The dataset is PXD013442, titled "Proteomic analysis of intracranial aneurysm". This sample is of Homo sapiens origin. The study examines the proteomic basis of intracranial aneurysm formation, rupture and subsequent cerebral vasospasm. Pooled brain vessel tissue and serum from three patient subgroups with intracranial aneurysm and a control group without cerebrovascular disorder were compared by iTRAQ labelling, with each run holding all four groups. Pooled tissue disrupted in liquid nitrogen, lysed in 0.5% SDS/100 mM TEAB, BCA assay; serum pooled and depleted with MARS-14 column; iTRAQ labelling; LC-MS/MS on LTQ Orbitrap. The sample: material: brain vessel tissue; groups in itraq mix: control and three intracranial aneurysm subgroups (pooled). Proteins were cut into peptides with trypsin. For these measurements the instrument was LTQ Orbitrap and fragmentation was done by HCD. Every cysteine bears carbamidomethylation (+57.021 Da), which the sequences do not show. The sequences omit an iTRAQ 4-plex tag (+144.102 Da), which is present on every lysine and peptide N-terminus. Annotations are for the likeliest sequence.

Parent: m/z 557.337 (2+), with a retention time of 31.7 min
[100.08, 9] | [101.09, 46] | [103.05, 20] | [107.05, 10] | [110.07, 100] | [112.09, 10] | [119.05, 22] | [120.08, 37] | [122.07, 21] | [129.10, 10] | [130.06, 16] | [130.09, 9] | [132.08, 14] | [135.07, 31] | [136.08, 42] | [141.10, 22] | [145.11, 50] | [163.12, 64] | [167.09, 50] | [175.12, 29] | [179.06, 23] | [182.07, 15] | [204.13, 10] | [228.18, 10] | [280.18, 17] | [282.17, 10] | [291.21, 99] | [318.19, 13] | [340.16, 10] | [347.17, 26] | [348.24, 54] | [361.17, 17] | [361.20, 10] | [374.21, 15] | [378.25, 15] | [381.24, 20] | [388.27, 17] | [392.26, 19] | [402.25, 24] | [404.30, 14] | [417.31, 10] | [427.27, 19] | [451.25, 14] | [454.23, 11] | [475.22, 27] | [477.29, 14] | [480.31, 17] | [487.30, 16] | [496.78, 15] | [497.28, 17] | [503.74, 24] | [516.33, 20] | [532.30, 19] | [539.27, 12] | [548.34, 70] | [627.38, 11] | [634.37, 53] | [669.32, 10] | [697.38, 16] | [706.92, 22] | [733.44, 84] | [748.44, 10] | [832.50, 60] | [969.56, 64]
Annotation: y1 = 175.12 | y3 = 374.21 | y4 = 487.30 | y5 = 634.37 | y6 = 733.44 | y7 = 832.50 | b1 = 282.17 | b2 = 381.24 | b3 = 480.31 | b4 = 627.38 | Imm-H = 110.07 | Imm-R-NH3 = 112.09 | Imm-F = 120.08 | whole tag = 145.11
Assignment: HVVFIAQR
Estimated probability: 0.99
Molecular formula: C49[13C]3H84N15[15N]O11; Monoisotopic mass: 1112.6576 Da; Share of listed intensity explained: 30%; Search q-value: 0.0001; From protein: Small ribosomal subunit protein eS7 (RPS7, P62081); Organism: Homo sapiens; Neutral mass: 1112.659 Da; Order taken from the database: A6-Q7